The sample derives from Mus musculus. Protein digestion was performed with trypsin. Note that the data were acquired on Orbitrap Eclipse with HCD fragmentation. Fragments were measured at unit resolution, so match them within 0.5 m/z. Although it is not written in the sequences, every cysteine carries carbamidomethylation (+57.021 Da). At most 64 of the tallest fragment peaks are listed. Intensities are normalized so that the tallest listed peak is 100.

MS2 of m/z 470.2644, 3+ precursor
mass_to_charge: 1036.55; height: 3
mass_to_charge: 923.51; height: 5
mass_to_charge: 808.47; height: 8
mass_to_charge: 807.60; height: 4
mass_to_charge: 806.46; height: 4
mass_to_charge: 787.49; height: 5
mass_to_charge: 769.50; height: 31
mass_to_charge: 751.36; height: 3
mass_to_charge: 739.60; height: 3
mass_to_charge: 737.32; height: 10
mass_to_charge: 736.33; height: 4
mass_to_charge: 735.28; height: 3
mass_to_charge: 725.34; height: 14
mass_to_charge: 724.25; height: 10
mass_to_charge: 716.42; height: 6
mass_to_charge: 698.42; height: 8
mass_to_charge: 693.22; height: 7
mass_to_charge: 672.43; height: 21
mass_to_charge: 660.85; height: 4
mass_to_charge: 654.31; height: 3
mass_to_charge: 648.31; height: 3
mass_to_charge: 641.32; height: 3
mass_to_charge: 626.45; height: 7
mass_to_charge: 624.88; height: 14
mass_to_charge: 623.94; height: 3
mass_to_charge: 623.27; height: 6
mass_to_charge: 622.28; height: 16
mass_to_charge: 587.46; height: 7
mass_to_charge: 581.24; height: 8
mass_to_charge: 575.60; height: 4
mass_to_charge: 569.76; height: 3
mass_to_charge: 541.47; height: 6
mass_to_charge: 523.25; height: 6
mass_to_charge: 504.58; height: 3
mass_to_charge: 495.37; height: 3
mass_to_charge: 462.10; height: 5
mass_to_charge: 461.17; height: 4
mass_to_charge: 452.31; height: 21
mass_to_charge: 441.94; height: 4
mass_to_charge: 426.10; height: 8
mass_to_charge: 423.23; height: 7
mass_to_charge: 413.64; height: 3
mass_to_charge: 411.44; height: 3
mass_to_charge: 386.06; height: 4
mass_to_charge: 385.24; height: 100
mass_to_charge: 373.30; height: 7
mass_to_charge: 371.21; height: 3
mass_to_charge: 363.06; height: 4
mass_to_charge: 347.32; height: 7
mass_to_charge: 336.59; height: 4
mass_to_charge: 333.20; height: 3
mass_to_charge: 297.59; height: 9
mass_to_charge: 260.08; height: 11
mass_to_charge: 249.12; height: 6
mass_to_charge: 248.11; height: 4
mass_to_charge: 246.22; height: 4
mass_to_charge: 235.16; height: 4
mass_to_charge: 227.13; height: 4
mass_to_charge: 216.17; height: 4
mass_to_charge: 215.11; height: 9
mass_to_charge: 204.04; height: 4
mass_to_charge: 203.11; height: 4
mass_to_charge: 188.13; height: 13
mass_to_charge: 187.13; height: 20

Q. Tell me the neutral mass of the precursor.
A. With 1.00728 as the proton mass, (m/z − 1.00728) × 3 = 1407.771 Da.

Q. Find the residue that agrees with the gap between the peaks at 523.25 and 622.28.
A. The peaks are 99.03 apart, matching valine (V) with residue mass 99.07.

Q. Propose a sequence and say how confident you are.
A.
* AAQHDVAETILLK	0.99

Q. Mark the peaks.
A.
385.24 y7-H2O^2
769.50 y7-H2O
187.13 y3^2
622.28 b6
624.88 y11-H2O^2
260.08 y2
373.30 y3
587.46 y5
347.32 b7^2
523.25 b5
623.27 b6 iso1
716.42 y6
923.51 b9
787.49 y7
1036.55 b10

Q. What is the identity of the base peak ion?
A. mz=385.24; ion=y7-H2O^2; description=the last 7 residues (AETILLK), charge 2+ after loss of water

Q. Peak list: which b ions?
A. b5, b6, b7, b9 and b10.

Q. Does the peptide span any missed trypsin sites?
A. Missed sites: 0.

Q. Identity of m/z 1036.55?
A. For m/z 1036.55, the assignment is b10: the first 10 residues (AAQHDVAETI), charge 1+.